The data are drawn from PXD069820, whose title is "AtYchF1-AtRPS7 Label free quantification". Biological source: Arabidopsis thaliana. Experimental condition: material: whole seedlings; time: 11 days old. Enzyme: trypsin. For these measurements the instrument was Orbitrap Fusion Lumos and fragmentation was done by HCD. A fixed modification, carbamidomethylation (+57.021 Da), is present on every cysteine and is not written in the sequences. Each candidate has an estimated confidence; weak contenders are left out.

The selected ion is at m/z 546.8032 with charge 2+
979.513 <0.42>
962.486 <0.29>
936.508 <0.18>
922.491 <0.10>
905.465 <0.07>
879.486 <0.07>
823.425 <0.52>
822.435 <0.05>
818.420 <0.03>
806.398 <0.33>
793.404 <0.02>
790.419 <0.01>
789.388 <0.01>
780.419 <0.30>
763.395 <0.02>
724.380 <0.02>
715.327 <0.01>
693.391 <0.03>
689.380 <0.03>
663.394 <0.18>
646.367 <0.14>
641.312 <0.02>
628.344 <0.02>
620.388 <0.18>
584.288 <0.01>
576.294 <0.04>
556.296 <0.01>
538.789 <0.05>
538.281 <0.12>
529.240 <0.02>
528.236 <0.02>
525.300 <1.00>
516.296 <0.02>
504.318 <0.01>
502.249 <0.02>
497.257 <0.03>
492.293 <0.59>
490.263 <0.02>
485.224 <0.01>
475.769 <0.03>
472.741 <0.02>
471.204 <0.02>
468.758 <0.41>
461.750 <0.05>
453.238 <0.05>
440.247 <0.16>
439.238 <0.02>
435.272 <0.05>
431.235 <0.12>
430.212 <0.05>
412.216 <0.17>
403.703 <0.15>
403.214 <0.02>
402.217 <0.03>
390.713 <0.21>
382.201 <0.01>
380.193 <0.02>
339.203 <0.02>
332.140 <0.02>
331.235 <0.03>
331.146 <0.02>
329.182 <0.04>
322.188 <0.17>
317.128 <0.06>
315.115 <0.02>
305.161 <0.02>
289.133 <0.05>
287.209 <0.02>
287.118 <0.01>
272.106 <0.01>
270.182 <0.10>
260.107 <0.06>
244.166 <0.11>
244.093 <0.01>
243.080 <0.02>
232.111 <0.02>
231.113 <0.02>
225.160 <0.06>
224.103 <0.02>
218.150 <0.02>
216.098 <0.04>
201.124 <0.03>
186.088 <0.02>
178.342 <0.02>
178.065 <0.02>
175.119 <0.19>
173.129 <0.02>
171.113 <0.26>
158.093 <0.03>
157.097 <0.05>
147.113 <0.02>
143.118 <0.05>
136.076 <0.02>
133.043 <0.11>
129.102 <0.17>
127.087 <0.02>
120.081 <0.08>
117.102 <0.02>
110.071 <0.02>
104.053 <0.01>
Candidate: IGVCK(+43.01)GIFR, probable
PTMs: carbamylation on K5
Chemical formula: C48H81N15O12S
Theoretical neutral mass: 1091.5910 Da
Precursor mass error: +0.8 ppm
Intensity explained: 53%
Cleavages seen: 8 of 8
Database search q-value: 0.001
Residues whose order the peaks leave open: none
Ion assignments: y4 492.293, y6 823.425, y8 979.513, y6-NH3 806.398, y8-NH3 962.486, b2 171.113, y1 175.119, y5 663.394, y6++ 412.216, internal-GV-CO 129.102, y2 322.188, y6-NH3++ 403.703, y5-NH3 646.367, imm(C(cam)) 133.043, y7 922.491, b3 270.182, imm(F) 120.081, y7-NH3 905.465, internal-VC 260.107, internal-GVC 317.128, y7-NH3++ 453.238, y7++ 461.750, y3 435.272, a2 143.118, internal-GV 157.097, b4 430.212, y1-NH3 158.093, a4 402.217, y2-NH3 305.161, internal-CK(+43.01) 332.140, b6-NH3 641.312, internal-VC-CO 232.111, y8++ 490.263, b5-NH3 584.288